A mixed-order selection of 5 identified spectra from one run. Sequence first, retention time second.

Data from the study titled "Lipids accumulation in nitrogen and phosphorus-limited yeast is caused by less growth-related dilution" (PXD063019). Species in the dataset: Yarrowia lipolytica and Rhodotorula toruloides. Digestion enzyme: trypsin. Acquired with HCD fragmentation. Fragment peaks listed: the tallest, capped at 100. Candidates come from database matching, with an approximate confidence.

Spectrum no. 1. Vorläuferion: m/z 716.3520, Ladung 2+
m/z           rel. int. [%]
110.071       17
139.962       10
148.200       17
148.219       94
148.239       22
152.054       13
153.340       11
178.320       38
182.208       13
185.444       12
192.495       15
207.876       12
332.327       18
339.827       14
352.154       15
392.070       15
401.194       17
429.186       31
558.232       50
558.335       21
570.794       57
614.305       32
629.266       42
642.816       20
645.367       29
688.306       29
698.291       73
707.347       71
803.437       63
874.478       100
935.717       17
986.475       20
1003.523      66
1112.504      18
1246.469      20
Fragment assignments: 558.34: y6, 645.37: y7 +S, 803.44: y9 +SA, 874.48: y10 +A, 1003.52: y11 +Q[Deamidated], 570.79: y12(2+) +H, 614.31: y13(2+) +S, 642.82: y14(2+) +G, 429.19: b4, 558.23: b5 +Q[Deamidated], 629.27: b6 +A, 986.48: y11-NH3, 698.29: b7-H2O, 401.19: a4, 707.35: precursor-H2O(2+), 110.07: immonium H
Candidate: FGSHQ[Deamidated]ASASGAALRA, 99%
Eluted at 29.2 min

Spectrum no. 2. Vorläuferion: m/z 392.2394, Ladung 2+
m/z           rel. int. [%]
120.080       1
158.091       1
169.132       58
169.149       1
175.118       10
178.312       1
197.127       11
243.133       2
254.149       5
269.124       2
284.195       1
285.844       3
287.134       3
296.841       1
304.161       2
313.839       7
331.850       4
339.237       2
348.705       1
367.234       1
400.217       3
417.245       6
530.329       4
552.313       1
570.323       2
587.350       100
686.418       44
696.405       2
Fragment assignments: 175.12: y1 +R, 304.16: y2 +E, 417.25: y3 +L, 530.33: y4 +L, 587.35: y5 +G, 686.42: y6 +V, 197.13: b2 +PV, 254.15: b3 +G, 367.23: b4 +L, 158.09: y1-NH3, 287.13: y2-NH3, 400.22: y3-NH3, 570.32: y5-NH3, 169.13: a2, 339.24: a4, 243.13: internal LE, 284.20: internal GLL
Candidate: PVGLLER, 99%
Eluted at 59.5 min

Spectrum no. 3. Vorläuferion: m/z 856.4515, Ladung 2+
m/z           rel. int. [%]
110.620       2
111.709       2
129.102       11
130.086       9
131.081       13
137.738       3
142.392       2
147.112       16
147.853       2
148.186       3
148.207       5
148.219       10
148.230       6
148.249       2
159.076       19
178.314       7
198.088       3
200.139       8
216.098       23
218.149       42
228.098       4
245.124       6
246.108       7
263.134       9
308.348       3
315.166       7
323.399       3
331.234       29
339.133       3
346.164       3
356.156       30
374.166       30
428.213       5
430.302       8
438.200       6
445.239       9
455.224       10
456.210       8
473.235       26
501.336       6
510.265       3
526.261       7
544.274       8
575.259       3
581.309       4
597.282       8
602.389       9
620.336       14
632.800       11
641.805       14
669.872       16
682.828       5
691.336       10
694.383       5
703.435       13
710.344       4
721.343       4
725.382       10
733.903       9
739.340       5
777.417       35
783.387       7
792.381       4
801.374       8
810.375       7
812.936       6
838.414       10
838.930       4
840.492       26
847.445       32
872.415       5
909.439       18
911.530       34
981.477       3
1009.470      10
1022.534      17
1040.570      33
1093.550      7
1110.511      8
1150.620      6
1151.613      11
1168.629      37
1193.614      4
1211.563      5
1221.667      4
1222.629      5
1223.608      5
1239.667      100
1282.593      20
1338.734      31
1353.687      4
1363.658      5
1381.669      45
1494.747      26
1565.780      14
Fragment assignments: 147.11: y1 +K, 218.15: y2 +A, 331.23: y3 +I, 430.30: y4 +V, 501.34: y5 +A, 602.39: y6 +T, 703.44: y7 +T, 840.49: y8 +H, 911.53: y9 +A, 1040.57: y10 +E, 1168.63: y11 +Q, 1239.67: y12 +A, 620.34: y12(2+), 1338.73: y13 +V, 669.87: y13(2+), 733.90: y14(2+) +Q, 777.42: y15(2+) +S, 812.94: y16(2+) +A, 159.08: b2 +SA, 246.11: b3 +S, 374.17: b4 +Q, 473.24: b5 +V, 544.27: b6 +A, 801.37: b8 +QE, 872.42: b9 +A, 1009.47: b10 +H, 1110.51: b11 +T, 1211.56: b12 +T, 1282.59: b13 +A, 641.81: b13(2+), 1381.67: b14 +V, 691.34: b14(2+), 1494.75: b15 +I, 1565.78: b16 +A, 129.10: y1-H2O, 130.09: y1-NH3, 200.14: y2-H2O, 1150.62: y11-H2O, 1151.61: y11-NH3, 1221.67: y12-H2O, 1222.63: y12-NH3, 725.38: y14-NH3(2+), 228.10: b3-H2O, 356.16: b4-H2O, 455.22: b5-H2O, 456.21: b5-NH3, 526.26: b6-H2O, 597.28: b12-H2O(2+), 632.80: b13-H2O(2+), 1363.66: b14-H2O, 682.83: b14-NH3(2+), 131.08: a2, 445.24: a5, 981.48: a10, 847.45: precursor-H2O(2+), 198.09: internal SQ-H2O, 216.10: internal SQ, 315.17: internal SQV, 428.21: internal VAQE
Candidate: SASQVAQEAHTTAVIAK, 99%
Eluted at 41.0 min

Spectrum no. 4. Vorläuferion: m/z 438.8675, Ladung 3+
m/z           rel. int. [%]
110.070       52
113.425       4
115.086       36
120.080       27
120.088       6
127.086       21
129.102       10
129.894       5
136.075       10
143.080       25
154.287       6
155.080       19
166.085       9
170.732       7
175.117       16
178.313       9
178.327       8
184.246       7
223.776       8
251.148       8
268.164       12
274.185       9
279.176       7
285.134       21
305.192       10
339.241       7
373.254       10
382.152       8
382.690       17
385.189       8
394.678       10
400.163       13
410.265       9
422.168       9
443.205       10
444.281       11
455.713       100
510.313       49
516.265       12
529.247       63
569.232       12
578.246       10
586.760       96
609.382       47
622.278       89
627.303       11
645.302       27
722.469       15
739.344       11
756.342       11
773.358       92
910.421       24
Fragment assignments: 175.12: y1 +R, 516.27: y3 +C[Nethylmaleimide]I, 645.30: y4 +E, 773.36: y5 +Q, 910.42: y6 +H, 455.71: y6(2+), 529.25: y7(2+) +F, 586.76: y8(2+) +D, 622.28: y9(2+) +A, 143.08: b2 +AA, 578.25: y8-NH3(2+), 115.09: a2, 285.13: internal FH, 400.16: internal DFH, 110.07: immonium H, 120.08: immonium F
Candidate: AADFHQEC[Nethylmaleimide]IR, 99%
Eluted at 37.8 min

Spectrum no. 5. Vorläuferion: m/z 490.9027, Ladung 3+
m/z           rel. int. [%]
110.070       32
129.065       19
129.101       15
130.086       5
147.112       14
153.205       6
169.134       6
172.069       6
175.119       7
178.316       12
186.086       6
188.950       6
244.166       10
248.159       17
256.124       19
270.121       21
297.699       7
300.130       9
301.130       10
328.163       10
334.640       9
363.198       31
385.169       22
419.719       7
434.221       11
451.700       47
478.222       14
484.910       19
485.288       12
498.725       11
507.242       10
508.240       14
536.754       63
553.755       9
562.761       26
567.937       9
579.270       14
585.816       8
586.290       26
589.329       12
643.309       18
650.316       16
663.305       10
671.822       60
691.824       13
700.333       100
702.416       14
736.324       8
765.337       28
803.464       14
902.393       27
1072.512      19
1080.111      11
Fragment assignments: 175.12: y1 +R, 363.20: y3 +ST, 478.22: y4 +N[Deamidated], 579.27: y5 +T, 650.32: y6 +A, 765.34: y7 +D, 902.39: y8 +H, 451.70: y8(2+), 508.24: y9(2+) +I, 1072.51: y10 +G, 536.75: y10(2+), 586.29: y11(2+) +V, 643.31: y12(2+) +N, 671.82: y13(2+) +G, 700.33: y14(2+) +G, 129.07: b2 +AG, 186.09: b3 +G, 300.13: b4 +N, 663.31: y13-NH3(2+), 691.82: y14-NH3(2+), 172.07: internal GN, 328.16: internal GGNV, 110.07: immonium H
Candidate: AGGNVGIHDATN[Deamidated]STR, 99%
Eluted at 20.0 min